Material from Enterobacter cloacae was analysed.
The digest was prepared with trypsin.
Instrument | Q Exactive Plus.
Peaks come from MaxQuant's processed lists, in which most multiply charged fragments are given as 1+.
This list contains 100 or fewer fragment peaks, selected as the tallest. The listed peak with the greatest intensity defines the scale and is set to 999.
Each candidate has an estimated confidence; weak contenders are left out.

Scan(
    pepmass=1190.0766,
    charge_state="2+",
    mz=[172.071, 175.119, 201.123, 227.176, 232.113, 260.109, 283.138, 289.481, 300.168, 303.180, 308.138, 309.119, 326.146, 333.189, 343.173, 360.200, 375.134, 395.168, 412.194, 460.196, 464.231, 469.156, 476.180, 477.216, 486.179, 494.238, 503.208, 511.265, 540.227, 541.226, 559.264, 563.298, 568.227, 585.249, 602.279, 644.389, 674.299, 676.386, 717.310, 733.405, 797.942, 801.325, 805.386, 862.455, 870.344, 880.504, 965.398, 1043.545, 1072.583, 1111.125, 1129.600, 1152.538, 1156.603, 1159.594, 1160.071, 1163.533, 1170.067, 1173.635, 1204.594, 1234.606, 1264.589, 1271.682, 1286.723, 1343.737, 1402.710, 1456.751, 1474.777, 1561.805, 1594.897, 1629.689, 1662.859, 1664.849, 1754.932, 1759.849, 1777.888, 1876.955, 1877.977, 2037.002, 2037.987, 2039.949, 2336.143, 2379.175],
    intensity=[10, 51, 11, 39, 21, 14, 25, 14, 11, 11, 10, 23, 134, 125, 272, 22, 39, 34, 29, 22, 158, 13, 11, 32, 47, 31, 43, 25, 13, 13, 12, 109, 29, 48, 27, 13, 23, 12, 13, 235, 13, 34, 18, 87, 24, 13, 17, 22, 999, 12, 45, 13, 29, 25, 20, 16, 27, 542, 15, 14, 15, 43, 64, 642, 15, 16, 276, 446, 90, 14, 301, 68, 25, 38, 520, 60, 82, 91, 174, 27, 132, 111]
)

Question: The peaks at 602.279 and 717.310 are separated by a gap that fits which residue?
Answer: A gap of 115.031 fits aspartate (D), residue mass 115.027.

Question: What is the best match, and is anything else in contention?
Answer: NGK(+43.01)C(+57.02)VDTSMGLTPLEGLVMGTR (0.90)

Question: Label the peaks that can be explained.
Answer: 175.119 y1 +R, 333.189 y3 +GT, 464.231 y4 +M, 563.298 y5 +V, 676.386 y6 +L, 733.405 y7 +G, 862.455 y8 +E, 1072.583 y10 +PL, 1173.635 y11 +T, 1286.723 y12 +L, 1343.737 y13 +G, 1474.777 y14 +M, 1561.805 y15 +S, 1662.859 y16 +T, 1777.888 y17 +D, 1876.955 y18 +V, 2037.002 y19 +C(+57.02), 172.071 b2 +NG, 343.173 b3 +K(+43.01), 503.208 b4 +C(+57.02), 602.279 b5 +V, 717.310 b6 +D, 1156.603 y11-NH3, 1456.751 y14-H2O, 326.146 b3-NH3, 486.179 b4-NH3, 585.249 b5-NH3, 801.325 b7-NH3, 232.113 C(+57.02)V-CO internal, 260.109 C(+57.02)V internal, 375.134 C(+57.02)VD internal, 476.180 C(+57.02)VDT internal